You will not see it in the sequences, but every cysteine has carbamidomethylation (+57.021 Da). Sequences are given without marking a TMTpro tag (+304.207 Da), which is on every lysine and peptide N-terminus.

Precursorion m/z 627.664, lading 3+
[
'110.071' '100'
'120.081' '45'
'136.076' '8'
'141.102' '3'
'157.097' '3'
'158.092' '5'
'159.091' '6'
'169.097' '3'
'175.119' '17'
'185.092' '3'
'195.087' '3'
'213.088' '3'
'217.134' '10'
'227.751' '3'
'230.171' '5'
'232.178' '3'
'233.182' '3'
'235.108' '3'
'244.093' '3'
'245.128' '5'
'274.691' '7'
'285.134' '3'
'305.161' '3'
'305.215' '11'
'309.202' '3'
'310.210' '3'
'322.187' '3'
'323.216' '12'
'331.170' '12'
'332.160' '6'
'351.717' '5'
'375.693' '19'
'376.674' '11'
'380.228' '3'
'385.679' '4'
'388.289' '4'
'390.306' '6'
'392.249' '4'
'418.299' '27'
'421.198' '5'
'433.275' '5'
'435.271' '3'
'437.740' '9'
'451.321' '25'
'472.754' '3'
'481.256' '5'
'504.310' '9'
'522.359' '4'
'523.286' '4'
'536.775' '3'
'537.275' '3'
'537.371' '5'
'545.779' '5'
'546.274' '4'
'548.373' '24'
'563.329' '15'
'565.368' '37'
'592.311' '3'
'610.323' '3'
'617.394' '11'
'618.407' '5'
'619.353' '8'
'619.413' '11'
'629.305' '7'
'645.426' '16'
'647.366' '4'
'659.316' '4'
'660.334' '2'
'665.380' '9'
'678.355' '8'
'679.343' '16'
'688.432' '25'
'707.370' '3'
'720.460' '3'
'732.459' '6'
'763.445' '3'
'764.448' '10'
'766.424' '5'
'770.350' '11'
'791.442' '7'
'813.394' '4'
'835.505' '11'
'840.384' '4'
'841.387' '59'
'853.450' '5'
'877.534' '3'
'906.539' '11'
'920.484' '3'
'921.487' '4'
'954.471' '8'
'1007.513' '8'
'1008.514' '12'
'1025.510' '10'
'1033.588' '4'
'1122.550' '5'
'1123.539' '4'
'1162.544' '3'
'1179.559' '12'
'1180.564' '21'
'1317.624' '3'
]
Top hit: RGSPGDSPEENK - fair, 80%
Peak labels: 565.368 y2 | 451.321 y1 | 1179.559 y8 | 305.215 tag ion | 437.740 b6 2+ | 1007.513 y6 | 1122.550 y7 | 351.717 b4 2+ | 481.256 b7 2+ | 380.228 b5 2+ | 1162.544 y8-NH3 | 920.484 y5

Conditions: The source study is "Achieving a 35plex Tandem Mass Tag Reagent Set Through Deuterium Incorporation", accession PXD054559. organism=Homo sapiens. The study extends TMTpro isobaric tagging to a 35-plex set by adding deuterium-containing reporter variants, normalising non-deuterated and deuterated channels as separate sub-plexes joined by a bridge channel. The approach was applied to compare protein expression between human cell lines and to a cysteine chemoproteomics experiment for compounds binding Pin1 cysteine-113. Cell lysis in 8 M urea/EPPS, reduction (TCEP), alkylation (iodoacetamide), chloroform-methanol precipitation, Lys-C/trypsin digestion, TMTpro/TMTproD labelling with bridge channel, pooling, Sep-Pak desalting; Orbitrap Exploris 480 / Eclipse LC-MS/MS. Sample details: material: cells. Digest: trypsin. Fragmentation used: HCD.